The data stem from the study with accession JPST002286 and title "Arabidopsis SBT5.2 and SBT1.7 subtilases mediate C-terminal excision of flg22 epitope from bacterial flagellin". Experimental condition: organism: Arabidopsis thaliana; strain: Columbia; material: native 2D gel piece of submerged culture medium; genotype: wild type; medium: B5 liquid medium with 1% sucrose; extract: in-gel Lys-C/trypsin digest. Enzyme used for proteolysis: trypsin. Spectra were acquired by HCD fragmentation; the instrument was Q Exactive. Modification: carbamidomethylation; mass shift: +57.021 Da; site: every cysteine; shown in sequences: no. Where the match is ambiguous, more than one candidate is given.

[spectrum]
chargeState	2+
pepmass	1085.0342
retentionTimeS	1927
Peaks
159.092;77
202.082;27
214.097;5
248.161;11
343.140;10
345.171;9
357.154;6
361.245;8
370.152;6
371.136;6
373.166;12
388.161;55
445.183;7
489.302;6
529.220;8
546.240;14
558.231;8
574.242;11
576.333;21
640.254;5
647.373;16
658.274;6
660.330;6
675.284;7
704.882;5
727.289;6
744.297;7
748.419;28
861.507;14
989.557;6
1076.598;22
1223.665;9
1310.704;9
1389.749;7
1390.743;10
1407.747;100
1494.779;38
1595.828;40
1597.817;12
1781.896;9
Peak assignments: 248.161 y2 +TK; 361.245 y3 +L; 489.302 y4 +Q; 576.333 y5 +S; 647.373 y6 +A; 748.419 y7 +T; 861.507 y8 +L; 989.557 y9 +Q; 1076.598 y10 +S; 1223.665 y11 +F; 1310.704 y12 +S; 1407.747 y13 +P; 1494.779 y14 +S; 1595.828 y15 +T; 1781.896 y16 +W; 202.082 b2 +SN; 388.161 b3 +W; 574.242 b4 +W; 675.284 b5 +T; 1389.749 y13-H2O; 370.152 b3-H2O; 371.136 b3-NH3; 345.171 int(WW-CO); 373.166 int(WW); 159.092 imm(W); 1390.743 y13-H2O M+1
Proposed peptide: SNWWTSPSFSQLTASQLTK
Estimated confidence: firm
Modifications: none
Chemical formula: C98H145N25O31
Theoretical neutral mass: 2168.0538 Da
Share of listed intensity explained: 84%
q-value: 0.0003
Measured neutral mass: 2168.054 Da
Residues the ladder does not order: S1-N2, T18-K19